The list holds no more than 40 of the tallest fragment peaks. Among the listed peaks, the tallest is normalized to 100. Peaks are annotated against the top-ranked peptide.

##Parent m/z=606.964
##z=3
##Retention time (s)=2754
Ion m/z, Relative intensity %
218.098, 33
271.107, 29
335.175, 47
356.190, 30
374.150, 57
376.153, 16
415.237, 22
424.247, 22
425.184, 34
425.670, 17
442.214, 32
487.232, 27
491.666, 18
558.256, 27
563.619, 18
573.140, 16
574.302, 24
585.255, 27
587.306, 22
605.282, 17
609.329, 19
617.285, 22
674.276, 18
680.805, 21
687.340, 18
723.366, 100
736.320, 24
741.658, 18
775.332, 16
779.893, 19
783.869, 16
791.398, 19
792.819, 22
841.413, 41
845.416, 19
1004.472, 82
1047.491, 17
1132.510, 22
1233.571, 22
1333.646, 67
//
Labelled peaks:
* 723.366 = y12(2+)
* 1004.472 = y8
* 374.150 = b3
* 841.413 = y7
* 218.098 = a2
* 356.190 = internal NQI
* 487.232 = b4
* 558.256 = y9-NH3(2+)
* 617.285 = y10(2+)
* 1132.510 = y9
* 1233.571 = y10
* 687.340 = b6
Top candidate: MNQIVTQYDLEAHEK - good
Mods: none; Molecular formula: C78H123N21O27S; Share of listed intensity explained: 42%; Bond coverage: 6 of 14

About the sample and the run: Species of origin: Flavobacterium johnsoniae. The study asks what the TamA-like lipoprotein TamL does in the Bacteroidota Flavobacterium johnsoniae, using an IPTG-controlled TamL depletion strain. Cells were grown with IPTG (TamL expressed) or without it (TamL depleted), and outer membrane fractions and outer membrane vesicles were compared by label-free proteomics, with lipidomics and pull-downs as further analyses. Enzyme used for proteolysis: trypsin. Spectra from timsTOF Pro.